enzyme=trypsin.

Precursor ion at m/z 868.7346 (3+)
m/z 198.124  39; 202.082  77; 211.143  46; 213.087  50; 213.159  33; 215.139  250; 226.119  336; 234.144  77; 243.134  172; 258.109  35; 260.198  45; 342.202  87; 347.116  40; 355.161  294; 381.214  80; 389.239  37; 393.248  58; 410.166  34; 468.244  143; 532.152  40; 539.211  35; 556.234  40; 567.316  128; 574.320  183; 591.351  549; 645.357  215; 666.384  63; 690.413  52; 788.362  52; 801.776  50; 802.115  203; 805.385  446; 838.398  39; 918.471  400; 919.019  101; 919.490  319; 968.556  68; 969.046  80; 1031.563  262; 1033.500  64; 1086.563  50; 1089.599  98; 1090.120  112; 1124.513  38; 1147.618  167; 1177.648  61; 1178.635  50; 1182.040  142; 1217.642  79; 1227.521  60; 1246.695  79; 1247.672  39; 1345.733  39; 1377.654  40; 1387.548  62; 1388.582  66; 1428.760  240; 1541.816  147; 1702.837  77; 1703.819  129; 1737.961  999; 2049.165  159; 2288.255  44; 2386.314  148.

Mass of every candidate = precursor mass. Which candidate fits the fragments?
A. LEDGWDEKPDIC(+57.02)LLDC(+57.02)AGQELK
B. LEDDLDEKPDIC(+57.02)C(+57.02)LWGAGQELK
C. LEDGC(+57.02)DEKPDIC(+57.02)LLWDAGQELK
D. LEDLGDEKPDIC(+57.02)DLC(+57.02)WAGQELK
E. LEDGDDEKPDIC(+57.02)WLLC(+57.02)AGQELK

LEDGDDEKPDIC(+57.02)WLLC(+57.02)AGQELK, candidate E.

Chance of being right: 0.99
Interpreted peaks:
ion	m/z
y7	805.385
y8	918.471
y9	1031.563
a2	215.139
y6	645.357
y5	574.320
b2	243.134
y10	1217.642
y14	1702.837
b12	1387.548
b11	1227.521
y7-17	788.362
y2	260.198
y11	1377.654
y3	389.239